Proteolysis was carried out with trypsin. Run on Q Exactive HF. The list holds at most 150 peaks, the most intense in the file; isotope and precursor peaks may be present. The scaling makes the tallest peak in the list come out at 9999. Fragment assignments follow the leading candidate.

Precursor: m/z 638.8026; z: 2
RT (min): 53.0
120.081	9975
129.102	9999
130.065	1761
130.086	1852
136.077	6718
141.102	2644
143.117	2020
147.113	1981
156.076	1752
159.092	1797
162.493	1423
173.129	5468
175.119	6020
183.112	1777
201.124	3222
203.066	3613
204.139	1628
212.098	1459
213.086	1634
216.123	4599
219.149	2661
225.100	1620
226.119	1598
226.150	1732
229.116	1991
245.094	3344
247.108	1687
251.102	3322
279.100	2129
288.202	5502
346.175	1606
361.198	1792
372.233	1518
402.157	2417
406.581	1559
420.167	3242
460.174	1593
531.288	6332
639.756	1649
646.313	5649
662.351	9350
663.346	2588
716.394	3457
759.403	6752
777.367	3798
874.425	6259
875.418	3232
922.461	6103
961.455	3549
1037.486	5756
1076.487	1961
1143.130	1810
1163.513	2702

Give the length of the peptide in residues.
The peptide is 11 residues long.

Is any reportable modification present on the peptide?
The answer is no.

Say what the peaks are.
662.351  y5
874.425  y7
175.119  y1
173.129  a2
777.367  y6
961.455  y8
201.124  b2
1163.513  y10
1076.487  y9
159.092  immonium W
361.198  y2
183.112  b2-18

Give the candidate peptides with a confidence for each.
ISDSPDGMIWR - firm, 99%

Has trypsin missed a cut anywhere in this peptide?
The peptide contains none.

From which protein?
SMP-30/Gluconolactonase/LRE-like region domain-containing protein (IFM46972_03115, A0A8H3NC31, Aspergillus udagawae), residues 200 to 210; the same sequence is also encoded elsewhere (other genes: 4).

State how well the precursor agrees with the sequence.
Theory gives m/z 638.8032; the error is then -0.9 ppm.

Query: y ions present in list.
y1, y2, y5, y6, y7, y8, y9 and y10.